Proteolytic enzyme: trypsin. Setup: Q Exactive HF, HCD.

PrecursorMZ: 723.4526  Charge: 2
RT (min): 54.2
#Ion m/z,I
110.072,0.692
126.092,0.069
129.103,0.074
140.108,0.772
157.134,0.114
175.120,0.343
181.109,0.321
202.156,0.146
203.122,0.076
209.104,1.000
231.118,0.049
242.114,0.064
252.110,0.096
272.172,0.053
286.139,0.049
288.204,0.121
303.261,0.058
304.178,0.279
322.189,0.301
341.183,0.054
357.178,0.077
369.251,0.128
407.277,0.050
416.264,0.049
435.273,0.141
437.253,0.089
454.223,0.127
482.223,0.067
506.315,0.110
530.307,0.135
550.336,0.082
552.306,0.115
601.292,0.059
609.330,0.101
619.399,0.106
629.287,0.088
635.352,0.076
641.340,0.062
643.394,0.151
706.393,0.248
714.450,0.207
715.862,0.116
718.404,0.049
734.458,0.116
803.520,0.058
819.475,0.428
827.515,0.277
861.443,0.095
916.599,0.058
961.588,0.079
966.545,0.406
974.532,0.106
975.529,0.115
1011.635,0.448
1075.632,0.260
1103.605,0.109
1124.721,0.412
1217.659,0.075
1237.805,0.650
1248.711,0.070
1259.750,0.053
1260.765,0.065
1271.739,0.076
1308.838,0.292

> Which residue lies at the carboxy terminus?
Arginine, written R.

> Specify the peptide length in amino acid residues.
Length: 11 residues.

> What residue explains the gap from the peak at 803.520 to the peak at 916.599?
gap=113.079; residue=leucine or isoleucine (L/I); residue mass=113.084

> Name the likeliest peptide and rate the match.
1. HALIK[Propionyl]K[Propionyl]LNQLR	90%

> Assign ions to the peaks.
175.120: y1
288.204: y2
416.264: y3
530.307: y4
643.394: y5
827.515: y6
1011.635: y7
1124.721: y8
1237.805: y9
1308.838: y10
209.104: b2
322.189: b3
435.273: b4
619.399: b5
803.520: b6
916.599: b7
304.178: b3-H2O
181.109: a2
407.277: a4
714.450: p-H2O^2
369.251: internal-K[Propionyl]K[Propionyl]
110.072: imm H

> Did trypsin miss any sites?
Count: 0.

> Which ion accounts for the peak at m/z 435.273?
At m/z 435.273 the ion is b4, which denotes the first 4 residues (HALI), charge 1+.